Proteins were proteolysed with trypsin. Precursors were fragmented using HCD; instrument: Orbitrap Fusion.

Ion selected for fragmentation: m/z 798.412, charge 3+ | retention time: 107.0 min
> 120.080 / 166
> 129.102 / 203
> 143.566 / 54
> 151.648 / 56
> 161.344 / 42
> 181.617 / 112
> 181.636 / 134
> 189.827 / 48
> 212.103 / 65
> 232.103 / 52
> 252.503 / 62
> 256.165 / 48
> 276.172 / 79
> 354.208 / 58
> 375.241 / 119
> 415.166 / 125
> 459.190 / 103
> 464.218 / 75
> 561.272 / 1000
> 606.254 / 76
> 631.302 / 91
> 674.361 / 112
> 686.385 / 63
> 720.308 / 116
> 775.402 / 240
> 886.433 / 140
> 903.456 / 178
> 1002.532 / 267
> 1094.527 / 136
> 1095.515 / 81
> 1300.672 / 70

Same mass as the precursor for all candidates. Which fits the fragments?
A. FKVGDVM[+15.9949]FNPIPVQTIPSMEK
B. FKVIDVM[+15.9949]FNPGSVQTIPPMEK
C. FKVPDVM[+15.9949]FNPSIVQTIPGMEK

Result: C, FKVPDVM[+15.9949]FNPSIVQTIPGMEK.

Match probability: 0.99
Peak labels:
y5 561.272
y9 1002.532
y7 775.402
y1-H2O 129.102
y8 903.456
immonium F 120.080
y8-NH3 886.433
b9 1094.527
internal PGME 415.166
b3 375.241
internal PDVM[+15.9949]FN 720.308
y6 674.361
internal PDVM[+15.9949] 459.190
b11-NH3^2+ 631.302
b2 276.172
y4 464.218
internal NP 212.103
b6 686.385